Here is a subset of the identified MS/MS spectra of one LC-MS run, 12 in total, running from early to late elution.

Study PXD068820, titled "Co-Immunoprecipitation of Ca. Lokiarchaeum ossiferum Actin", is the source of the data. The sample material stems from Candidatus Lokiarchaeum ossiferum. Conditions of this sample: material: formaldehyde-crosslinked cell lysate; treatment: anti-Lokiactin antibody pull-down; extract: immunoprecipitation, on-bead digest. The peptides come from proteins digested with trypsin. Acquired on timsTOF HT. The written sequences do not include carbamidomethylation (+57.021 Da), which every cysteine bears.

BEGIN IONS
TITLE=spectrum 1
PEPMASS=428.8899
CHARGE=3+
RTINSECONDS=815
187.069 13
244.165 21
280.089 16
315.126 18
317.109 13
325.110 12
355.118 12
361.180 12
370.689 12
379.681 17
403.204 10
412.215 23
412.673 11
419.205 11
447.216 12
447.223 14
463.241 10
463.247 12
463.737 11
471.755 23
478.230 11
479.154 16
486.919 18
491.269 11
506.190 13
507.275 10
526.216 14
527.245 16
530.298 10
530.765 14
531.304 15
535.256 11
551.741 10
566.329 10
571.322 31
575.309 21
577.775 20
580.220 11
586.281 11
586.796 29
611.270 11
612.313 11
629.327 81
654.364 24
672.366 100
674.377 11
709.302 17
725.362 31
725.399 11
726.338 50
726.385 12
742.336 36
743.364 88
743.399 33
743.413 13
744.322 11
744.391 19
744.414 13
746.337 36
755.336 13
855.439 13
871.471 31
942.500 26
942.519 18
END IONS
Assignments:
y4 447.223
y5 575.309
y6 672.366
y7 743.399
y8 871.471
y9 942.500
y9^2+ 471.755
y11^2+ 586.281
y6-18 654.364
y7-18 725.399
y7-17 726.385
y9-17^2+ 463.241
y11-17^2+ 577.775
Peptide call: LNDAQAPKADNK (99%)
Modifications: none; Calculated mass: 1283.6470 Da; Bond coverage: 7 of 11; Source protein: Immunoglobulin G-binding protein A (spa, P38507)

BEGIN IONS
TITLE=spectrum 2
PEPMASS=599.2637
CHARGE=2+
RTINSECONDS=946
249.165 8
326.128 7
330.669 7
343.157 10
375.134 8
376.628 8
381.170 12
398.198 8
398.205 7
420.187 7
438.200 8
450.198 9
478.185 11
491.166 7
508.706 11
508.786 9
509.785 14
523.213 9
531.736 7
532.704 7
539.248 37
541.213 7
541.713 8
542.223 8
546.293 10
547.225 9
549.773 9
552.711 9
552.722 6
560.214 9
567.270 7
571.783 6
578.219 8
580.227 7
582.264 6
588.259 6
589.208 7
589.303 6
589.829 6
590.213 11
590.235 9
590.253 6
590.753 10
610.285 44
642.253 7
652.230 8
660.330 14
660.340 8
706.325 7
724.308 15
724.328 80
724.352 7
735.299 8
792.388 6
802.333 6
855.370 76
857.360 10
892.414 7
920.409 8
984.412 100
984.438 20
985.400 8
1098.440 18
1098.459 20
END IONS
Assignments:
y4 438.200
y5 539.248
y6 610.285
y7 724.328
y8 855.370
y9 984.412
y10 1098.459
b3 343.157
y4-18 420.187
y7-64 660.330
y7-18 706.325
y9-64 920.409
y10-17^2+ 541.213
b6-17 642.253
prec-64^2+ 567.270
prec-18^2+ 590.253
prec-17^2+ 590.753
int(NEM) 375.134
y10-17^2+ iso1 541.713
Peptide call: VNEMNATM(+15.99)GSK (99%)
Modifications: oxidation on M8; Calculated mass: 1196.5166 Da; Bond coverage: 7 of 10; Source protein: Chromosome partition protein Smc (NEF87_004941, A0ABY6HYP9)

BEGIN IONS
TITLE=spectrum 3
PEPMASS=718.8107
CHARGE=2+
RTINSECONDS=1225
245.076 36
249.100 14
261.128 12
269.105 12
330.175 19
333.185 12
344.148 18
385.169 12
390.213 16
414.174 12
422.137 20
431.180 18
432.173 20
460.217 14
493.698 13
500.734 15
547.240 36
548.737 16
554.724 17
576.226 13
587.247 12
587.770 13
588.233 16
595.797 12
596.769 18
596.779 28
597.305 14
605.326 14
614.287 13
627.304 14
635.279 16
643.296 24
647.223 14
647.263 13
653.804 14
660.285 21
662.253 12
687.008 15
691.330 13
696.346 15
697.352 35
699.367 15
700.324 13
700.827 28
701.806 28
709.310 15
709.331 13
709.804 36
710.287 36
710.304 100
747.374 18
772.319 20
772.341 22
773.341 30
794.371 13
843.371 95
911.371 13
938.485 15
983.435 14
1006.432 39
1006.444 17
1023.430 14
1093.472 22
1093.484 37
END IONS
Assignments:
y6 772.341
y7 843.371
y8 1006.444
y9 1093.472
y9^2+ 547.240
y10^2+ 596.779
b2 245.076
b3 344.148
b4 431.180
y10-18^2+ 587.770
b5-18 576.226
b6-18 647.263
prec-18^2+ 709.804
prec-17^2+ 710.304
Peptide call: EDVSYANDQMHK (90%)
Modifications: none; Calculated mass: 1435.6038 Da; Bond coverage: 5 of 11; Source protein: Phosphoribosylamine--glycine ligase (purD, A0ABY6HXU8)

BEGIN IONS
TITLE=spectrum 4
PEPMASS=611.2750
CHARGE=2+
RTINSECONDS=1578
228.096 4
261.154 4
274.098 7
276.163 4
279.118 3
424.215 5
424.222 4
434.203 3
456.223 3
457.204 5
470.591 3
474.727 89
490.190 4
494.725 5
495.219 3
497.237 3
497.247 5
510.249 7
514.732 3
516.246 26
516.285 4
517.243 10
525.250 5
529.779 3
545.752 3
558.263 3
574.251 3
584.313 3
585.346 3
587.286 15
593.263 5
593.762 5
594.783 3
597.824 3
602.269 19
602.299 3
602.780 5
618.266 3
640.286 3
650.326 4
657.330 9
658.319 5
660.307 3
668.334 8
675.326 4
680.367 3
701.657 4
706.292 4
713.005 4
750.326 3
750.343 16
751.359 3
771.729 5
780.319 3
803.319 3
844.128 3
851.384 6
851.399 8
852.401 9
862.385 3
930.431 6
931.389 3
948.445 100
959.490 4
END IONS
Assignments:
y2 261.154
y3 424.222
y4 587.286
y5 750.343
y6 851.399
y7 948.445
y7^2+ 474.727
y8^2+ 525.250
y7-18 930.431
y8-18^2+ 516.246
b7-18 780.319
prec-18^2+ 602.269
Peptide call: DGTPTYYYNK (99%)
Modifications: none; Calculated mass: 1220.5350 Da; Bond coverage: 7 of 9; Source protein: Thiamine pyrophosphate enzyme TPP-binding domain-containing protein (NEF87_002873, A0ABY6HSV5)

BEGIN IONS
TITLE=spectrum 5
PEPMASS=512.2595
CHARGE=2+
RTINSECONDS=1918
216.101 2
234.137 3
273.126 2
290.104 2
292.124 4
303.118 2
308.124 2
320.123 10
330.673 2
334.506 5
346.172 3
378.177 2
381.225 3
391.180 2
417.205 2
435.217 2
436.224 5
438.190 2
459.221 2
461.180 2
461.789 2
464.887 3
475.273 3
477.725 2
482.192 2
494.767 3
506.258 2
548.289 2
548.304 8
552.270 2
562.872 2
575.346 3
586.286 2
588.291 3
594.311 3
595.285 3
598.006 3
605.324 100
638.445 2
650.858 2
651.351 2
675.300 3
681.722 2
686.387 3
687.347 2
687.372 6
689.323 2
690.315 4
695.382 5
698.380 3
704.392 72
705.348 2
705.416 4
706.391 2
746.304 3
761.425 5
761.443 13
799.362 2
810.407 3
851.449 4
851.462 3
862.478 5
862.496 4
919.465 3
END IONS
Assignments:
y4 435.217
y5 548.304
y6 605.324
y7 704.392
y8 851.462
b3 320.123
y4-18 417.205
y7-18 686.387
y7-17 687.372
Peptide call: DGFVGLNSSK (99%)
Modifications: none; Calculated mass: 1022.5033 Da; Bond coverage: 5 of 9; Source protein: Small ribosomal subunit protein uS5 (rps5, A0ABY6HUR8)

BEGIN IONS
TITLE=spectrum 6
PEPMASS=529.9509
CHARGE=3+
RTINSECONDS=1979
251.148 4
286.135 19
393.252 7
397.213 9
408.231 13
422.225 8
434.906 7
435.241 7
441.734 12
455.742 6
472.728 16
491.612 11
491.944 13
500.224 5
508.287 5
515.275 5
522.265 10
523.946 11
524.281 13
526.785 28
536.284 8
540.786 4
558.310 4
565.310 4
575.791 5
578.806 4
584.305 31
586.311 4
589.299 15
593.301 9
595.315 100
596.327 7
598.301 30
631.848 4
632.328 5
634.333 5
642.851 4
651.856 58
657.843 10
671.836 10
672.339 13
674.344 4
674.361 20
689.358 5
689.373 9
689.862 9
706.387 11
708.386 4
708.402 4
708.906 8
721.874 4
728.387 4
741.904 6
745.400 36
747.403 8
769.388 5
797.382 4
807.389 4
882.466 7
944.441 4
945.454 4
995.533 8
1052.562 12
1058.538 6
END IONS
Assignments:
y3 393.252
y6 674.361
y7 745.400
y8 882.466
y8^2+ 441.734
y9 995.533
y10 1052.562
y10^2+ 526.785
y11^2+ 595.315
y12^2+ 651.856
y12^3+ 434.906
y13^2+ 708.402
y14^3+ 491.612
b5 536.284
b6 593.301
b7 706.387
b8^2+ 422.225
b11 1058.538
b12^2+ 598.301
b13^2+ 671.836
y11-18^2+ 586.311
y12-18^2+ 642.851
b12-18^2+ 589.299
a5 508.287
a6 565.310
prec-18^3+ 523.946
prec-17^3+ 524.281
int(IH) 251.148
y12^3+ iso1 435.241
y14^3+ iso1 491.944
b13^2+ iso1 672.339
Peptide call: DGLIHGLHAGSHFVK (99%)
Modifications: none; Calculated mass: 1586.8318 Da; Bond coverage: 12 of 14; Source protein: 3-ketoacyl-CoA thiolase (NEF87_001581, A0ABY6HP46)

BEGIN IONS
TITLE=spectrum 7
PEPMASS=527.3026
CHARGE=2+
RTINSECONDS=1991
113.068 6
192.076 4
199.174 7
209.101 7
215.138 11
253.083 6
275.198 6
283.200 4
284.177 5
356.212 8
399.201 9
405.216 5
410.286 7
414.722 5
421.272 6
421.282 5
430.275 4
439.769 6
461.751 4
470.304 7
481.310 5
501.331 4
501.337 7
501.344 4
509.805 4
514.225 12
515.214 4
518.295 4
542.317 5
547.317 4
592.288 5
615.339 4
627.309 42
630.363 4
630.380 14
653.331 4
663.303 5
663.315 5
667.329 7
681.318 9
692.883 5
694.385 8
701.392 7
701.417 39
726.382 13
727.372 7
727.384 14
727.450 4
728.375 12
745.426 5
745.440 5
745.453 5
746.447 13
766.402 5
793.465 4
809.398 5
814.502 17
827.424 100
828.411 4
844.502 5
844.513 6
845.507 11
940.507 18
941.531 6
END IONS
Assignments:
y2 284.177
y3 399.201
y4 514.225
y5 627.309
y6 726.382
y7 827.424
y8 940.507
y7-18^2+ 405.216
y8-18^2+ 461.751
prec-18^2+ 518.295
Peptide call: LLTVLDDHK (99%)
Modifications: none; Calculated mass: 1052.5866 Da; Bond coverage: 7 of 8; Source protein: YDG domain-containing protein (NEF87_000485, A0ABY6HL02)

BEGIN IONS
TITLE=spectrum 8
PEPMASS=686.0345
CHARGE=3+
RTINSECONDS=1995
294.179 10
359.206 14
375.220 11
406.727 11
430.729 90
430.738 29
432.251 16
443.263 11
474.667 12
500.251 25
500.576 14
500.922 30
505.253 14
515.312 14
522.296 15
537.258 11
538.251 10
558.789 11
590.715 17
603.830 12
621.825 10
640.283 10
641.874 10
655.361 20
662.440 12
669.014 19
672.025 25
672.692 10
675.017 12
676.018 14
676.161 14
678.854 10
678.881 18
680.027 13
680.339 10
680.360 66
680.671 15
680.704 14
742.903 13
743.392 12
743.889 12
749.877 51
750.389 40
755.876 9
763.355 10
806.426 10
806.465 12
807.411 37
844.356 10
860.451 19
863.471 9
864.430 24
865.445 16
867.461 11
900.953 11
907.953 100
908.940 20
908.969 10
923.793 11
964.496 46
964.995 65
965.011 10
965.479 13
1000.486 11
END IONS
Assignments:
y10^2+ 621.825
y12^2+ 742.903
y13^2+ 807.411
y14^2+ 864.430
y15^2+ 907.953
y16^2+ 964.496
b4 443.263
b8-18 867.461
prec-18^3+ 680.027
prec-17^3+ 680.360
y16^2+ iso1 964.995
Peptide call: KLSNEEIAEINLNRQER (90%)
Modifications: none; Calculated mass: 2055.0709 Da; Bond coverage: 6 of 16; Source protein: Uncharacterized protein (NEF87_004051, A0ABY6HWK5)

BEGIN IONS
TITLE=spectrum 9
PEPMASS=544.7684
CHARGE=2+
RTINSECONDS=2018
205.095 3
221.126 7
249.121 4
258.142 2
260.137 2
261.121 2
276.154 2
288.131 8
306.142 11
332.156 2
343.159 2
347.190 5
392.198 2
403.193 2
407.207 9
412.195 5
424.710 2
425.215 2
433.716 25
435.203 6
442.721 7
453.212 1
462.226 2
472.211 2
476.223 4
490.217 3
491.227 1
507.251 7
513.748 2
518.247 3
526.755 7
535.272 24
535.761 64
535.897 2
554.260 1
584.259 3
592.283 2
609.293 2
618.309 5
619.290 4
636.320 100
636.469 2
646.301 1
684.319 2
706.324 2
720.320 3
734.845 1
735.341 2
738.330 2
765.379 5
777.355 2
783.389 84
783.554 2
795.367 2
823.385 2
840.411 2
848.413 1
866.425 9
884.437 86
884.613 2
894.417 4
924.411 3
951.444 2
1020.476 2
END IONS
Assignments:
y2 276.154
y3 347.190
y5 535.272
y6 636.320
y7 783.389
y7^2+ 392.198
y8 884.437
y8^2+ 442.721
b2 205.095
b3 306.142
b4 453.212
b5 554.260
y2-18 258.142
y5-17 518.247
y6-18 618.309
y6-17 619.290
y7-18 765.379
y8-18 866.425
y8-18^2+ 433.716
y9-18^2+ 507.251
b3-18 288.131
b4-18 435.203
b8-18 795.367
b9-18 924.411
a4 425.215
prec-18^2+ 535.761
int(FT-28) 221.126
int(FT) 249.121
Peptide call: GFTFTTSAEK (99%)
Modifications: none; Calculated mass: 1087.5186 Da; Bond coverage: 6 of 9; Source protein: Actin, cytoplasmic 2 (NEF87_003313, A0ABY6HUK8)

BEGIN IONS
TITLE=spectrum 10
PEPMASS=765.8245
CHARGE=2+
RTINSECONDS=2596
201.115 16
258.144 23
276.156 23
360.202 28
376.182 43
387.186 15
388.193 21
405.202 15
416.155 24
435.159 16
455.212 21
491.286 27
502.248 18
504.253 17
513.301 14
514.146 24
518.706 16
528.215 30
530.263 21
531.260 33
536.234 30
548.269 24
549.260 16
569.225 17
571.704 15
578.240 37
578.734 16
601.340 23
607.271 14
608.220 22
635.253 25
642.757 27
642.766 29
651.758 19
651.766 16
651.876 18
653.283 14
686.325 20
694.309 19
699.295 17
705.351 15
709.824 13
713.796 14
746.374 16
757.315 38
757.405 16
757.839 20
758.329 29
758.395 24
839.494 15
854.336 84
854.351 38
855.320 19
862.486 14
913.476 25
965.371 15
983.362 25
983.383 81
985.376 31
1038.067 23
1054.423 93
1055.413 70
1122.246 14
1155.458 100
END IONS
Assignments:
y2 276.156
y3 405.202
y4 536.234
y5 607.271
y6 694.309
y7 854.336
y8 983.383
y9 1054.423
y10 1155.458
y10^2+ 578.240
y11^2+ 651.766
b3 376.182
b5 548.269
y2-18 258.144
y3-18 387.186
y8-18 965.371
y9-18^2+ 518.706
y10-18^2+ 569.225
y11-18^2+ 642.766
y12-18^2+ 699.295
b5-18 530.263
prec-17^2+ 757.315
Peptide call: DLFTAECSAMEEK (99%)
Modifications: only the fixed ones; Calculated mass: 1529.6378 Da; Bond coverage: 10 of 12; Source protein: Transcription regulator TrmB N-terminal domain-containing protein (NEF87_001274, A0ABY6HQY6)

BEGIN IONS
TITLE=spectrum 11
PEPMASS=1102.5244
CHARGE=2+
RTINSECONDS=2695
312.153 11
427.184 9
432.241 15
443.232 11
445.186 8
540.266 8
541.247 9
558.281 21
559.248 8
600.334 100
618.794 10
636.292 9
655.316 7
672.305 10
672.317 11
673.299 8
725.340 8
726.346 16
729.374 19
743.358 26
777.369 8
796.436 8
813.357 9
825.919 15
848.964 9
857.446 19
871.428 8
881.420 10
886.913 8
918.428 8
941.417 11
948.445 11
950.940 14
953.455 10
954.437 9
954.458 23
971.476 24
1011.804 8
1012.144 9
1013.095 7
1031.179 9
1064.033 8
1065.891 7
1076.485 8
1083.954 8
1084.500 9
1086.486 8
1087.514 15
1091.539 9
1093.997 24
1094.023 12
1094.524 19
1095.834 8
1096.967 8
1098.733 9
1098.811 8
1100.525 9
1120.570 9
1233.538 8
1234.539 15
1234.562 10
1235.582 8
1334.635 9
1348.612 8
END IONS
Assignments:
y4 432.241
y6 600.334
y7 729.374
y8 857.446
y10 1086.486
b4 445.186
b5 558.281
b6 672.317
b7 743.358
b9 971.476
y9-17 954.458
y16-18^2+ 871.428
b3-18 312.153
b4-18 427.184
b5-18 540.266
b7-18 725.340
b9-18 953.455
b9-17 954.437
b10-18 1100.525
prec-17^2+ 1093.997
Peptide call: ETVDLNAEVFDNQEPAGEVK (99%)
Modifications: none; Calculated mass: 2203.0281 Da; Bond coverage: 10 of 19; Source protein: Gelsolin-like domain-containing protein (NEF87_004102, A0ABY6HY72)

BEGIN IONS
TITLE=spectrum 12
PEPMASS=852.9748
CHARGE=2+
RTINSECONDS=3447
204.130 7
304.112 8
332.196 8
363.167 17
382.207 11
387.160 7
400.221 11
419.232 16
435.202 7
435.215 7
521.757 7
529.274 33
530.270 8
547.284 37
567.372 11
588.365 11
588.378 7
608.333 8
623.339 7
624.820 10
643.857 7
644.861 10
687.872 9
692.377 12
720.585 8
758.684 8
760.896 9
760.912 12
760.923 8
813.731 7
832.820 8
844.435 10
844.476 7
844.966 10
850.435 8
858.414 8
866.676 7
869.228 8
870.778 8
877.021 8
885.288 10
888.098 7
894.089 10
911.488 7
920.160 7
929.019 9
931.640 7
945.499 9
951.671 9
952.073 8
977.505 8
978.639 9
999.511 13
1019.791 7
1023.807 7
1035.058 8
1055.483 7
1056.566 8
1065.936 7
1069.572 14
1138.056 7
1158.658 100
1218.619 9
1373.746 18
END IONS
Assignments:
y6 588.378
y11 1158.658
y12^2+ 643.857
y13 1373.746
y14^2+ 760.912
b3 332.196
b4 419.232
b5 547.284
b11 1218.619
b5-18 529.274
b5-17 530.270
b8-18 858.414
int(FSQ) 363.167
int(QLTG) 400.221
Peptide call: IAFSQPTMQLTGILGK (90%)
Modifications: none; Calculated mass: 1703.9280 Da; Bond coverage: 6 of 15; Source protein: VWFA domain-containing protein (NEF87_002797, A0ABY6HUH9)